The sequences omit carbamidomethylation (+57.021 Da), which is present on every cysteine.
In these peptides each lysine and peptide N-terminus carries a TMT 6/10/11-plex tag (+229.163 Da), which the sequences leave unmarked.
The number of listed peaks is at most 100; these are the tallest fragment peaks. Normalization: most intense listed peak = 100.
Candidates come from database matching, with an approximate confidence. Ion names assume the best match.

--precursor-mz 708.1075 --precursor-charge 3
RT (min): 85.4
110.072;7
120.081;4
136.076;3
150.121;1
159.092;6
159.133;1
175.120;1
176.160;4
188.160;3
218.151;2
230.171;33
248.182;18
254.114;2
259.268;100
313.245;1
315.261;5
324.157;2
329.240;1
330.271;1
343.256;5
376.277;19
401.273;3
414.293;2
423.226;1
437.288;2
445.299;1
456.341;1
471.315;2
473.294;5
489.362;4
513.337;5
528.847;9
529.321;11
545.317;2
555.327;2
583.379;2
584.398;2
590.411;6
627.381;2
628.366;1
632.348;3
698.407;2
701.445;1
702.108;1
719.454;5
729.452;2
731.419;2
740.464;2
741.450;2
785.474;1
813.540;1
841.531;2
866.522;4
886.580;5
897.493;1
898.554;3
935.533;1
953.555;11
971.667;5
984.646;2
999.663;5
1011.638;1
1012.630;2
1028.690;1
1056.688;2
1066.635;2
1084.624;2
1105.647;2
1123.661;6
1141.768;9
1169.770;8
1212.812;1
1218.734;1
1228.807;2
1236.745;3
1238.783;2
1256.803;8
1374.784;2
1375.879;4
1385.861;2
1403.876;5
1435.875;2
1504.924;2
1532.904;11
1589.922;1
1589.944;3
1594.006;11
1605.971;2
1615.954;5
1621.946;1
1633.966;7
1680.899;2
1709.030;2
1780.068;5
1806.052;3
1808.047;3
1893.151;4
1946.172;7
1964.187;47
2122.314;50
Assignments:
* 120.08 = F immonium
* 230.17 = cleaved tag
* 315.26 = a(1)
* 343.26 = b(1)
* 376.28 = y(1)
* 414.29 = b(2)
* 489.36 = y(2)
* 528.85 = b(6)++
* 529.32 = b(3)
* 590.41 = y(3)
* 701.45 = y(4)-H2O
* 702.11 = parent-H2O+++
* 719.45 = y(4)
* 866.52 = y(5)
* 886.58 = b(4)
* 953.56 = y(6)
* 971.67 = a(5)
* 999.66 = b(5)
* 1028.69 = a(6)
* 1056.69 = b(6)
* 1066.64 = y(7)
* 1105.65 = y(8)-H2O
* 1123.66 = y(8)
* 1141.77 = a(7)
* 1169.77 = b(7)
* 1218.73 = y(9)-H2O
* 1228.81 = a(8)
* 1236.75 = y(9)
* 1238.78 = b(8)-H2O
* 1256.80 = b(8)
* 1375.88 = a(9)
* 1385.86 = b(9)-H2O
* 1403.88 = b(9)
* 1504.92 = a(10)
* 1532.90 = b(10)
* 1594.01 = y(10)
* 1605.97 = a(11)
* 1615.95 = b(11)-H2O
* 1633.97 = b(11)
* 1709.03 = y(11)
* 1780.07 = y(12)
* 2122.31 = parent
Rank 1: LADKLGISFETIK
Match confidence: 99%
Alternative assignments: -
Modifications: only the fixed ones; Elemental formula: C90[13C]12H171N18[15N]3O26; Theoretical neutral mass: 2121.3018 Da; Precursor error: -0.5 ppm; Source protein: Putative signal peptide peptidase SppA (sppA, O34525); Location: 182-194; Taxon: Bacillus subtilis; Observed mass: 2121.301 Da

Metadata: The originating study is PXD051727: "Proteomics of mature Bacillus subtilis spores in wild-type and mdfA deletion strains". The specimen is from Bacillus subtilis PY79. Recorded for this sample: strain: PY79; material: mature spores; extract: high pH reversed-phase peptide fraction; fraction: 7. Protease: trypsin. MS used: Orbitrap Fusion.